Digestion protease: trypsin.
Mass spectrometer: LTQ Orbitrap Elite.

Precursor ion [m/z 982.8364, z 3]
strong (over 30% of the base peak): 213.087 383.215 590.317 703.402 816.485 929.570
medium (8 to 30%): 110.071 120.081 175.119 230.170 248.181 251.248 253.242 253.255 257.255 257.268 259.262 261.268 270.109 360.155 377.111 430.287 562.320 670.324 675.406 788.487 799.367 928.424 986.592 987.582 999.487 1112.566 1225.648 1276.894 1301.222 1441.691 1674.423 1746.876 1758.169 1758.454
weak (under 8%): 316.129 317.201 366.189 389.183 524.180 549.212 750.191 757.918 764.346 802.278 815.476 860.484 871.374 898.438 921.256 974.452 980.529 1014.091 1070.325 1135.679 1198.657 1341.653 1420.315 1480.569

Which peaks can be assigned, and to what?
110.071: imm H, 120.081: imm F, 175.119: y1, 213.087: internal PD, 230.170: whole tag, 270.109: internal GPD, 317.201: b1, 360.155: internal PDF, 366.189: y3-NH3, 377.111: internal C[+57.0215]TD, 383.215: y3, 430.287: b2, 524.180: internal DFC[+57.0215]T, 562.320: a3, 590.317: b3, 670.324: y6, 675.406: a4, 703.402: b4, 788.487: a5, 799.367: y7, 816.485: b5, 898.438: y8, 929.570: b6, 986.592: b7, 999.487: y9, 1112.566: y10, 1225.648: y11

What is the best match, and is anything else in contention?
[+229.1629]-SLC[+57.0215]LLLGPDFC[+57.0215]TDIITVETADHAR [0.99]

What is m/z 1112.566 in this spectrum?
That's y10 at m/z 1112.566, in other words the last 10 residues (ITVETADHAR), charge 1+.

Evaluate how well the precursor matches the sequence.
Using the theoretical m/z of 982.8349, one obtains an error of +1.5 ppm.

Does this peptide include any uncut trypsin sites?
No site was missed.